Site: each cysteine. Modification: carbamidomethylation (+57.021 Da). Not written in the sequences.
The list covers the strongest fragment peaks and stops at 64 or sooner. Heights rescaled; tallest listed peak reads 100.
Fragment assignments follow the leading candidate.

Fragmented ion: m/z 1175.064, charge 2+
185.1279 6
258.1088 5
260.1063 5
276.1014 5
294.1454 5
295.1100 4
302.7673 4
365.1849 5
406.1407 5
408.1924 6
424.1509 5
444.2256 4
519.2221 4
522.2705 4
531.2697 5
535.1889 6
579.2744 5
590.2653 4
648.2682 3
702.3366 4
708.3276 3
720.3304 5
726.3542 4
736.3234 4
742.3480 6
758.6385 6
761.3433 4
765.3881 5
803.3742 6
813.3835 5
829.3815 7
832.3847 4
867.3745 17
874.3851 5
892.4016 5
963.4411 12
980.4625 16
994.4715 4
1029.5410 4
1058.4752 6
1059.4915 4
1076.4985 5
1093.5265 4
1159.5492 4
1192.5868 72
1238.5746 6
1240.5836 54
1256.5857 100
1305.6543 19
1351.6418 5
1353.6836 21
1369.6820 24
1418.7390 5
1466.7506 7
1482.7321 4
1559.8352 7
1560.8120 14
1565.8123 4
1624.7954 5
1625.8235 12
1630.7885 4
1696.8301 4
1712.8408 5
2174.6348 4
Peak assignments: 294.1454 (y2 +M[+15.9949]K), 365.1849 (y3 +A), 742.3480 (y6 +FTE), 829.3815 (y7 +S), 1058.4752 (y10 +GAT), 1159.5492 (y11 +T), 1256.5857 (y12 +P), 1369.6820 (y13 +L), 1482.7321 (y14 +I), 185.1279 (b2 +LA), 444.2256 (b4 +MQ), 720.3304 (b6 +EF), 867.3745 (b7 +M[+15.9949]), 980.4625 (b8 +I), 1093.5265 (b9 +L), 1192.5868 (y12-CH4SO), 1238.5746 (y12-H2O), 1351.6418 (y13-H2O), 702.3366 (b6-H2O), 803.3742 (b7-CH4SO), 963.4411 (b8-NH3), 1029.5410 (b9-CH4SO), 1076.4985 (b9-NH3), 406.1407 (EFM[+15.9949]-H2O internal), 408.1924 (FM[+15.9949]I internal), 424.1509 (EFM[+15.9949] internal)
Best candidate: LAMQEFM[+15.9949]ILPTGATSFTEAM[+15.9949]K (confidence 0.98)
PTMs: oxidation on M7 and oxidation on M20 | Chemical formula: C103H165N23O33S3 | Calculated monoisotopic mass: 2348.1102 Da | Backbone bonds with an ion: 12 of 20 | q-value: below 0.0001 | Protein: Enolase (Eno, P15007)

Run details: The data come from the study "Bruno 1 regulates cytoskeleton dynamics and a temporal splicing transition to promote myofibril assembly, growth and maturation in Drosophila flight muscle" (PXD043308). Origin (species): Drosophila melanogaster. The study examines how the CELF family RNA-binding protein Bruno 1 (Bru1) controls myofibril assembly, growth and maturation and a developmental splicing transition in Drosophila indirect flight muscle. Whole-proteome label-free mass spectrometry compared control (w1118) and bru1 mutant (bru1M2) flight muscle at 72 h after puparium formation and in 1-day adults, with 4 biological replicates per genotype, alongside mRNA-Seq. The sample: material: flight muscle. Cleavage enzyme: trypsin. For these measurements the instrument was Q Exactive HF and fragmentation was done by HCD.